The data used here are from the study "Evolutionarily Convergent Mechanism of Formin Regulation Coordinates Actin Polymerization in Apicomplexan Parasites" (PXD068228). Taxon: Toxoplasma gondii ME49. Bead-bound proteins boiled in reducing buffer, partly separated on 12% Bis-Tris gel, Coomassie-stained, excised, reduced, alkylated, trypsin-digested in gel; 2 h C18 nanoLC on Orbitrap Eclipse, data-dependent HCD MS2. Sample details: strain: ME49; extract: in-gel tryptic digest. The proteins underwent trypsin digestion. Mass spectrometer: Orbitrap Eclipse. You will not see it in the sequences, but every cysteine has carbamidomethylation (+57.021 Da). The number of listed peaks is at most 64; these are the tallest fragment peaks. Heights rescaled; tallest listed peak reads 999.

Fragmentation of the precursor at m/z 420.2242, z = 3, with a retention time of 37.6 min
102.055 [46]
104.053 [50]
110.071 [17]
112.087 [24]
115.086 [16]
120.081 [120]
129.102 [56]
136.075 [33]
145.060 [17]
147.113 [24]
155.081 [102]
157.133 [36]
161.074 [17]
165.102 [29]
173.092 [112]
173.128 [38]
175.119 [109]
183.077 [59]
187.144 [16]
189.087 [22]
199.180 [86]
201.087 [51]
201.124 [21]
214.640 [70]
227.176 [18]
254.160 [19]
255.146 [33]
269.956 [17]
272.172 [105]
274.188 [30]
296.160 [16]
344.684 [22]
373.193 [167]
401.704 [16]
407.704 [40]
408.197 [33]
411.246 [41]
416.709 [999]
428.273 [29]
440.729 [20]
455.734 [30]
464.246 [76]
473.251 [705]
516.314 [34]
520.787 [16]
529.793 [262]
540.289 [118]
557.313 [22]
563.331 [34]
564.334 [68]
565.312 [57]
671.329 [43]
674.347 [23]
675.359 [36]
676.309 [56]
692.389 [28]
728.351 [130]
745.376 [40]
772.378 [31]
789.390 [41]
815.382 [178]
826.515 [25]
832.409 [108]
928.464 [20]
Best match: EALLSGMERPR (prob. 99%)
Molecular formula: C52H91N17O17S
Intensity explained: 80%
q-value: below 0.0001
Protein: Myosin-B/C (O00936)
Residues: 837-847
Taxon: Toxoplasma gondii
Residues whose order the peaks leave open: none
Peak assignments:
102.055 [46] a1
104.053 [50] immonium M
110.071 [17] n/a
112.087 [24] immonium R-NH3
115.086 [16] n/a
120.081 [120] n/a
129.102 [56] n/a
136.075 [33] n/a
145.060 [17] internal SG
147.113 [24] n/a
155.081 [102] n/a
157.133 [36] n/a
161.074 [17] n/a
165.102 [29] n/a
173.092 [112] a2
173.128 [38] internal LS-CO
175.119 [109] y1
183.077 [59] b2-H2O
187.144 [16] n/a
189.087 [22] n/a
199.180 [86] internal LL-CO
201.087 [51] b2
201.124 [21] internal LS
214.640 [70] y3^2
227.176 [18] internal LL
254.160 [19] y2-H2O
255.146 [33] y2-NH3
269.956 [17] n/a
272.172 [105] y2
274.188 [30] n/a
296.160 [16] b3-H2O
344.684 [22] y5^2
373.193 [167] y6^2
401.704 [16] n/a
407.704 [40] y7-H2O^2
408.197 [33] y7-NH3^2
411.246 [41] y3-NH3
416.709 [999] y7^2
428.273 [29] y3
440.729 [20] n/a
455.734 [30] n/a
464.246 [76] y8-H2O^2
473.251 [705] y8^2
516.314 [34] n/a
520.787 [16] y9-H2O^2
529.793 [262] y9^2
540.289 [118] y4-NH3
557.313 [22] y4
563.331 [34] n/a
564.334 [68] n/a
565.312 [57] y10^2
671.329 [43] y5-NH3
674.347 [23] n/a
675.359 [36] n/a
676.309 [56] n/a
692.389 [28] n/a
728.351 [130] y6-NH3
745.376 [40] y6
772.378 [31] n/a
789.390 [41] n/a
815.382 [178] y7-NH3
826.515 [25] n/a
832.409 [108] y7
928.464 [20] y8-NH3